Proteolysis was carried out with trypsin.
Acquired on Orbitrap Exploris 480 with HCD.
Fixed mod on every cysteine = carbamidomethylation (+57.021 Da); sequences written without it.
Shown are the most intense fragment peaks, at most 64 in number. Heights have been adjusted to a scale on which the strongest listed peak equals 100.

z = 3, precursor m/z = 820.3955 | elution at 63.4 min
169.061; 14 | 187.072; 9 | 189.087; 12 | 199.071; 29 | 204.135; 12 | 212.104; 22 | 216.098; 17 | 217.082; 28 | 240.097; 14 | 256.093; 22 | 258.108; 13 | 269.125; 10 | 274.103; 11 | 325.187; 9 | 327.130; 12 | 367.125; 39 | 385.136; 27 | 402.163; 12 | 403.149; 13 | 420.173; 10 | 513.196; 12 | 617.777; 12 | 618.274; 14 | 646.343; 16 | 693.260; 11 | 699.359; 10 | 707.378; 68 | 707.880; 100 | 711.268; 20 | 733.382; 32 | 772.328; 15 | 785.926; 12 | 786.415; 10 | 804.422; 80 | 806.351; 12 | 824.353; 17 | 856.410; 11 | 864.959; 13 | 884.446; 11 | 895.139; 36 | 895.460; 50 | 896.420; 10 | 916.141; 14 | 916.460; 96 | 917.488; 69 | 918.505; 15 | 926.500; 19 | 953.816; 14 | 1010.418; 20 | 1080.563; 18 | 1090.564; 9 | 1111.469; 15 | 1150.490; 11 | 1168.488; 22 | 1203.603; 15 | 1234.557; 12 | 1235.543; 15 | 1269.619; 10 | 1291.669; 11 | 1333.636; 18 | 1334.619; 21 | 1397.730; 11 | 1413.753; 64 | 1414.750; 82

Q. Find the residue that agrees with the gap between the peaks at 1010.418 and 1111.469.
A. With a residue mass of 101.048, threonine (T) matches the gap of 101.051.

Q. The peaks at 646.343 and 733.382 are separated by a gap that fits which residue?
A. Subtraction gives 87.039, which matches the residue mass of serine (S) (87.032).

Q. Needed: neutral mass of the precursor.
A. 2458.165 Da. Working: subtract the proton mass 1.00728 from the m/z, then multiply by 3.

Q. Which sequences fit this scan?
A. NEHDNTIADTGPNYIASNNTLGK
Certainty: strong, 90%
Runners-up: -

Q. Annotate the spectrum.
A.
* 204.135 = y2
* 216.098 = a2
* 256.093 = internal DTG-H2O
* 269.125 = internal GPN
* 274.103 = internal DTG
* 646.343 = y6
* 693.260 = b6-H2O
* 711.268 = b6
* 733.382 = y7
* 786.415 = y8-H2O
* 804.422 = y8
* 806.351 = b7-H2O
* 824.353 = b7
* 916.460 = y18-H2O++
* 917.488 = y9
* 1010.418 = b9
* 1080.563 = y10
* 1111.469 = b10
* 1150.490 = b11-H2O
* 1168.488 = b11
* 1291.669 = y12

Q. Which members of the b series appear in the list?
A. b6, b7, b9, b10 and b11.

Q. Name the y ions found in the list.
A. y2, y6, y7, y8, y9, y10 and y12.

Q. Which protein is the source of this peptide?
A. Uncharacterized protein (RvY_06034, A0A1D1UX55, Ramazzottius varieornatus), residues 103 to 125.

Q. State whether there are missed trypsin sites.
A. Zero missed sites.